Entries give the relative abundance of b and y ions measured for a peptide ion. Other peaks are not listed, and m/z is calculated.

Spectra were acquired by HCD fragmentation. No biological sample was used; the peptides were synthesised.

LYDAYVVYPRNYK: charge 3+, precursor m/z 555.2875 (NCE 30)
147.1128 5 y1+
277.1547 19 b2+
339.1901 2 y5++
392.1816 13 b3+
420.7218 12 y6++
463.2187 2 b4+
470.2560 11 y7++
519.7902 26 y8++
580.3202 4 y4+
601.3218 30 y9++
636.8404 27 y10++
677.3729 68 y5+
694.3539 95 y11++
775.8856 45 y12++
824.4189 2 b7+
840.4363 79 y6+
939.5047 100 y7+
1038.5731 43 y8+
1201.6365 7 y9+
1272.6736 2 y10+

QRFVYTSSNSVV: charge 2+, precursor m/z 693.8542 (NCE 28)
118.0863 3 y1+
217.1547 18 y2+
285.1670 6 b2+
304.1867 2 y3+
398.2110 2 b6++
418.2296 2 y4+
432.2354 4 b3+
441.7271 2 b7++
485.2431 4 b8++
531.3038 34 b4+
542.2645 13 b9++
585.7805 100 b10++
592.2937 2 y6+
635.3148 7 b11++
694.3671 54 b5+
795.4148 27 b6+
856.4047 4 y8+
882.4468 21 b7+
969.4789 19 b8+
1083.5217 20 b9+
1170.5538 37 b10+
1269.6222 5 b11+

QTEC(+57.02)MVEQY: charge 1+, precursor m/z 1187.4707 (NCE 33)
182.0812 16 y1+
230.1135 41 b2+
310.1397 10 y2+
359.1561 100 b3+
519.1868 48 b4+
650.2272 27 b5+
749.2957 10 b6+
878.3383 5 b7+

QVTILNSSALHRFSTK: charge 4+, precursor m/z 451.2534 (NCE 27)
147.1128 12 y1+
228.1343 18 b2+
248.1605 3 y2+
296.8398 2 y7+++
320.5189 3 y8+++
329.1819 9 b3+
335.1925 3 y3+
349.5296 2 y9+++
378.5403 6 y10+++
388.2141 9 y6++
416.5546 4 y11+++
442.2660 15 b4+
444.7561 16 y7++
454.2492 6 y12+++
480.2747 35 y8++
482.2609 3 y4+
491.9439 4 y13+++
523.7907 39 y9++
555.3501 8 b5+
567.3067 85 y10++
582.8222 10 b11++
624.3282 100 y11++
638.3621 4 y5+
669.3930 3 b6+
680.8702 42 y12++
737.4122 3 y13++
775.4210 8 y6+
888.5050 2 y7+